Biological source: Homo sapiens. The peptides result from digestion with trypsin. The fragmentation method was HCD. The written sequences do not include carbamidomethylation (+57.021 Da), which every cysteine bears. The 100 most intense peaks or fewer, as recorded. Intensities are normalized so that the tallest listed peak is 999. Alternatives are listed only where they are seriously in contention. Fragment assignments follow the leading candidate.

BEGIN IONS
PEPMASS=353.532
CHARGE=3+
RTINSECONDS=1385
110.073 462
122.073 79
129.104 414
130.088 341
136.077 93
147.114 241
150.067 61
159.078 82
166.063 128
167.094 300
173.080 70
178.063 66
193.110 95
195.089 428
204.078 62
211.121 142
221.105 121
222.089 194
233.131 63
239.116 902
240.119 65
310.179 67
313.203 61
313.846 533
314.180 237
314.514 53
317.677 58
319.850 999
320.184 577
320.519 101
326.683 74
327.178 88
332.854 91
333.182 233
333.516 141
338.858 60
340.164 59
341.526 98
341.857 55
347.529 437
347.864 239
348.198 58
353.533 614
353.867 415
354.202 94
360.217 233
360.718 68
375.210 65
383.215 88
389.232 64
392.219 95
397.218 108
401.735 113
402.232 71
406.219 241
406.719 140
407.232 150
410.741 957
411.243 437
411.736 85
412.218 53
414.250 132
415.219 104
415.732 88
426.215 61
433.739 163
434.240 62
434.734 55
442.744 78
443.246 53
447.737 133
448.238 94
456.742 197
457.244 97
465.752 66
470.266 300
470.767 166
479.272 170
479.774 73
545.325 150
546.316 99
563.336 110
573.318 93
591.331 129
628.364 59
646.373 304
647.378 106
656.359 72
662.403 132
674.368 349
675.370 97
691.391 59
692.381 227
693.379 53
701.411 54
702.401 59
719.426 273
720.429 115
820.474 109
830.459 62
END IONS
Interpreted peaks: 147.114 y1 | 310.179 y2 | 407.232 y3 | 563.336 y4 | 662.403 y5 | 719.426 y6 | 360.217 y6++ | 820.474 y7 | 410.741 y7++ | 479.272 y8++ | 319.850 y8+++ | 239.116 b2 | 340.164 b3 | 326.683 b6++ | 375.210 b7++ | 456.742 b8++ | 129.104 y1-H2O | 130.088 y1-NH3 | 545.325 y4-H2O | 702.401 y6-NH3 | 401.735 y7-H2O++ | 402.232 y7-NH3++ | 470.266 y8-H2O++ | 221.105 b2-H2O | 317.677 b6-H2O++ | 447.737 b8-H2O++ | 211.121 a2 | 347.529 prec-H2O+++ | 353.533 prec+++ | 159.078 internal TG | 313.203 internal GVR | 414.250 internal TGVR | 110.073 immonium H | 136.077 immonium Y | 240.119 b2 isotope | 320.184 y8+++ isotope | 320.519 y8+++ 2nd isotope | 347.864 prec-H2O+++ isotope | 348.198 prec-H2O+++ 2nd isotope | 353.867 prec+++ isotope | 354.202 prec+++ 2nd isotope | 360.718 y6++ isotope | 411.243 y7++ isotope | 448.238 b8-H2O++ isotope | 457.244 b8++ isotope | 470.767 y8-H2O++ isotope | 479.774 y8++ isotope | 720.429 y6 isotope
Possible peptides:
1. THTGVRPYK (almost certain, 99%)
Modified residues: none; Formula: C47H75N15O13; Calculated monoisotopic mass: 1057.5669 Da; Intensity explained: 63%; Bond coverage: 8 of 8; From protein: Putative transcription factor Ovo-like 1 (OVOL1, O14753); Position in protein: 167-175; Protein's organism: Homo sapiens; Order not fixed by the main ion series: none